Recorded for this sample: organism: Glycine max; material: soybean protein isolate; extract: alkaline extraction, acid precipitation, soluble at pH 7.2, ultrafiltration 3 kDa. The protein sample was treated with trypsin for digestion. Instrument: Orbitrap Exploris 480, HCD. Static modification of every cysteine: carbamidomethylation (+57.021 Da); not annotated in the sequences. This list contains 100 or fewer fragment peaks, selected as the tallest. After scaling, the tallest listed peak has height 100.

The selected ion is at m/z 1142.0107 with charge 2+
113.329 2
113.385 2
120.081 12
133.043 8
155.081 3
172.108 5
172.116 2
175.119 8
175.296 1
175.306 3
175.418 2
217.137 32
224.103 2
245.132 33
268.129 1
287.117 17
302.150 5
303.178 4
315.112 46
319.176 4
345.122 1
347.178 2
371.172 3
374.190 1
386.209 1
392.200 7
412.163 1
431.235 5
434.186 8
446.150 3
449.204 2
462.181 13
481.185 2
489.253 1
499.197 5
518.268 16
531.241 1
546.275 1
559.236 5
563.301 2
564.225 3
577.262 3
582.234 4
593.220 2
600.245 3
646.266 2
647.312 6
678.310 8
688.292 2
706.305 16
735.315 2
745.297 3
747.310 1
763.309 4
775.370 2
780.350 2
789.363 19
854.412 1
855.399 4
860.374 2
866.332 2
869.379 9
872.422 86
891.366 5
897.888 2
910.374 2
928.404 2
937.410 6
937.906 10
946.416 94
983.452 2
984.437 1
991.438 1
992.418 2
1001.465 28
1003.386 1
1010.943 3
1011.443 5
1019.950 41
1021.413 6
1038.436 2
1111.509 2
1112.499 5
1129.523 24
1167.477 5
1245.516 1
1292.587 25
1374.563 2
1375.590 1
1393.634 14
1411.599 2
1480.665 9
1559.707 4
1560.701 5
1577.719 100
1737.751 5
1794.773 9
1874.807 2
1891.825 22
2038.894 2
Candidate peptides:
1) MIFPGCPSTYQEPQESQQR (very high)
Calculated monoisotopic mass: 2282.0096 Da
Precursor mass error: -1.2 ppm
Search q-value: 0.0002
Taxon: Glycine max
Measured neutral mass: 2282.007 Da
Order not fixed by the main ion series: M1-I2
Marked peaks: 120.081 imm(F), 133.043 imm(C(cam)), 155.081 internal-PG, 175.119 y1+, 217.137 a2+, 245.132 b2+, 302.150 internal-FPG, 303.178 y2+, 315.112 internal-PGC, 345.122 internal-CPS, 374.190 b3-H2O+, 392.200 b3+, 412.163 internal-PGCP, 431.235 y3+, 449.204 internal-PSTY, 462.181 internal-FPGC, 489.253 b4+, 499.197 internal-PGCPS, 518.268 y4+, 546.275 b5+, 577.262 internal-PSTYQ, 600.245 internal-PGCPST, 647.312 y5+, 678.310 a6+, 688.292 b6-H2O+, 706.305 b6+, 775.370 y6+, 789.363 y13++, 854.412 y7-H2O+, 855.399 y7-NH3+, 860.374 y14-H2O++, 869.379 y14++, 872.422 y7+, 897.888 y15++, 937.410 y16-H2O++, 937.906 y16-NH3++, 946.416 y16++, 983.452 y8-H2O+, 984.437 y8-NH3+, 991.438 b9+, 1001.465 y8+, 1010.943 y17-H2O++, 1011.443 y17-NH3++, 1019.950 y17++, 1111.509 y9-H2O+, 1112.499 y9-NH3+, 1129.523 y9+, 1292.587 y10+, 1393.634 y11+, 1411.599 b12+, 1480.665 y12+, 1559.707 y13-H2O+, 1560.701 y13-NH3+, 1577.719 y13+, 1737.751 y14+, 1794.773 y15+, 1874.807 y16-NH3+, 1891.825 y16+, 2038.894 y17+